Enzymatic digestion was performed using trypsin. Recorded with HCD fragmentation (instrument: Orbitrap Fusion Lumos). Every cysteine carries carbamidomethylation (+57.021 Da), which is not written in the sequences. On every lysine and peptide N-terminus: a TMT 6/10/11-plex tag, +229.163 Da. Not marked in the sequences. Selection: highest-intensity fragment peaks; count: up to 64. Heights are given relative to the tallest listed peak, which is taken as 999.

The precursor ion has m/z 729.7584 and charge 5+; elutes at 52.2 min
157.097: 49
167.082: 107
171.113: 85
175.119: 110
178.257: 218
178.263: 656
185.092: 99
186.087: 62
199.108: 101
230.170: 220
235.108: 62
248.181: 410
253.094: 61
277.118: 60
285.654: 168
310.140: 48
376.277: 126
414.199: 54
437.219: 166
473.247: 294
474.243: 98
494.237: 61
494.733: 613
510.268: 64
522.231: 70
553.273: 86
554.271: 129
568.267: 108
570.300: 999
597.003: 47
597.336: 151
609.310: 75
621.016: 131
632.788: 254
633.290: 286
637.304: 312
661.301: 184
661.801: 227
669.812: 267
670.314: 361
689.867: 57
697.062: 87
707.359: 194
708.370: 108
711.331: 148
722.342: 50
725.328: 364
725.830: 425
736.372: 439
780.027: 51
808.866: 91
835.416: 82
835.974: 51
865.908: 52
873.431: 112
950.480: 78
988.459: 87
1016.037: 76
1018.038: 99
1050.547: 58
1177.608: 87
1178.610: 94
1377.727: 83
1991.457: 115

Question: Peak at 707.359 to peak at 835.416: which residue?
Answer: The two peaks differ by 128.057; this matches glutamine (Q), residue mass 128.059.

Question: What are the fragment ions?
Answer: 175.119 y_1, 473.247 y_4, 570.300 y_5, 285.654 y_5++, 707.359 y_6, 835.416 y_7, 1177.608 y_10, 1377.727 y_12, 474.243 b_2, 637.304 b_3, 736.372 b_4, 873.431 b_5, 437.219 b_5++, 988.459 b_6, 494.733 b_6++, 568.267 b_7++, 632.788 b_8++, 661.301 b_9++, 725.328 b_10++, 553.273 y_5-NH3, 609.310 a_3, 157.097 internal-PS-CO, 167.082 internal-PS-H2O, 171.113 internal-PT-CO, 185.092 internal-PS, 186.087 internal-GQ, 199.108 internal-PT, 253.094 internal-HD, 277.118 internal-FE, 522.231 internal-PTEGH, 230.170 intact tag, 633.290 b_8++ 13C, 661.801 b_9++ 13C, 725.830 b_10++ 13C, 1178.610 y_10 13C

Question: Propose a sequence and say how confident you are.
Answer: DEYVHDFEGQPSLPTEGHSIQTIQHPPSNR (0.99)

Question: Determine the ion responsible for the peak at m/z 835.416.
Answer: m/z 835.416 is identified as y_7, representing the last 7 residues (QHPPSNR), charge 1+.

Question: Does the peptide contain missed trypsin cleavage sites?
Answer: None present.

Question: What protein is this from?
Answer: Mothers against decapentaplegic homolog (Smad4, A0A061IE76), residues 160 to 189; it is shared, with other genes numbering 1.